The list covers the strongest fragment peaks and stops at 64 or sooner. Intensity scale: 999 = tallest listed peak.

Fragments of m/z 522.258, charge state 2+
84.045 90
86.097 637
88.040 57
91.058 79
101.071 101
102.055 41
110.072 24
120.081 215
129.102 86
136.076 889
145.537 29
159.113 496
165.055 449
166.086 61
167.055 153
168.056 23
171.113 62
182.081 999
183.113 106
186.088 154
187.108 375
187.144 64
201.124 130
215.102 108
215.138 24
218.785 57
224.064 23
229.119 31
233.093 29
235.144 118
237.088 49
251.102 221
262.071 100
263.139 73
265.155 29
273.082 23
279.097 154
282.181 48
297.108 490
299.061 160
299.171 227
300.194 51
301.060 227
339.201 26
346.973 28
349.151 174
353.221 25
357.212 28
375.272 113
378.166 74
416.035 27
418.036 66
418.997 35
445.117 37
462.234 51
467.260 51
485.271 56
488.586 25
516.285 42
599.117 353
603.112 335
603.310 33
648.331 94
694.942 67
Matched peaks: y1 +Y at 182.081; y2 +D at 297.108; b2 +SV at 187.108; b3 +I at 300.194; b4 +G at 357.212; b5 +Q at 485.271; b6 +Y at 648.331; y2-H2O at 279.097; y3-H2O at 378.166; b3-H2O at 282.181; b4-H2O at 339.201; b5-H2O at 467.260; a2 at 159.113; int(IG) at 171.113; int(GQ) at 186.088; int(VD) at 215.102; int(YV-CO) at 235.144; int(YV) at 263.139; int(IGQ) at 299.171; int(GQY) at 349.151; int(IGQY) at 462.234; Imm-Q-NH3 at 84.045; Imm-L/I at 86.097; Imm-D at 88.040; Imm-Q at 101.071; Imm-Y at 136.076
Matches:
1. SVIGQYVDY | 0.99
Modifications: none
Elemental formula: C48H70N10O16
Calculated monoisotopic mass: 1042.4971 Da
Share of listed intensity explained: 61%
Backbone bonds with an ion: 7 of 8
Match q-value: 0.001
Observed mass: 1042.501 Da
Order not fixed by the main ion series: S1-V2

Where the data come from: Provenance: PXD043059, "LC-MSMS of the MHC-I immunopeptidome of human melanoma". Species of origin: Homo sapiens. The study maps the MHC class I immunopeptidome of human melanoma to identify tumor antigens for immunotherapy. HLA class I-bound peptides were immunopurified and sequenced by LC-MS/MS, and the peptides were identified against sample-specific databases built from RNA-sequencing. The deposited runs come from several melanoma samples (cell lines or tumor tissues), each injected once or twice, with no treatment groups. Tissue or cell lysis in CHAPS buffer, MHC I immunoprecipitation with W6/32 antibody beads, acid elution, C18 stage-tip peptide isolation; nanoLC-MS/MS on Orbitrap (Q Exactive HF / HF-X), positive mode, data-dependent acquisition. The sample: extract: MHC class I immunoprecipitated peptides. No digest: the peptides were measured without adding a protease.